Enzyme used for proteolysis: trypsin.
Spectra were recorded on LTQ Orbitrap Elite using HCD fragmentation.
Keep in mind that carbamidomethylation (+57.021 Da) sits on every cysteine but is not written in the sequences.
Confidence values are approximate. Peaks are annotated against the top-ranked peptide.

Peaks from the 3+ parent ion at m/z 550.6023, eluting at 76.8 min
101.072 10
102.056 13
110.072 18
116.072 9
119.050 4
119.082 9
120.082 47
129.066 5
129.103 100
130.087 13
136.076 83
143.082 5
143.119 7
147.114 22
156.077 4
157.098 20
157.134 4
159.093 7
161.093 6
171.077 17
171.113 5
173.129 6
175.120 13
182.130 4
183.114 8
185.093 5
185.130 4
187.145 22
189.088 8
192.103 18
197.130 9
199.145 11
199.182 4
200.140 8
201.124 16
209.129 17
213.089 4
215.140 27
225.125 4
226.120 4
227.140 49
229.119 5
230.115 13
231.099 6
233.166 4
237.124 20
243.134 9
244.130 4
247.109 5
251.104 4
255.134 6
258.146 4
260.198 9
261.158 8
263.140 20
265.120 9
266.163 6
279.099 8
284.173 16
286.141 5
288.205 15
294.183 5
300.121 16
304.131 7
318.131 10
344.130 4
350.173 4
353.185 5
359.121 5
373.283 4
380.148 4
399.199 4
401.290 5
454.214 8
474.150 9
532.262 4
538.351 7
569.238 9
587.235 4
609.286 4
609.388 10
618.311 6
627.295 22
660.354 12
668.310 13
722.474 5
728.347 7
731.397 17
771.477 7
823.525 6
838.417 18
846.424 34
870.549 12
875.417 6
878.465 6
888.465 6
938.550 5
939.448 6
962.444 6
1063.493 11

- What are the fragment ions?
  y1 +K at 147.114; y2 +H at 284.173; y3 +D at 399.199; y5 +PM at 627.295; y6 +T at 728.347; y7 +F at 875.417; y8 +S at 962.444; y9 +T at 1063.493; b2 +GV at 157.098; b3 +S at 244.130; y1-NH3 at 130.087; y2-H2O at 266.163; y5-H2O at 609.286; b3-H2O at 226.120; a2 at 129.103; int. STE-H2O at 300.121; int. STE at 318.131; int. PMD at 344.130; Imm-E at 102.056; Imm-H at 110.072; Imm-F at 120.082

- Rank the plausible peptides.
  {"GVSTEITSFTPMDHK": "confident, 99%"}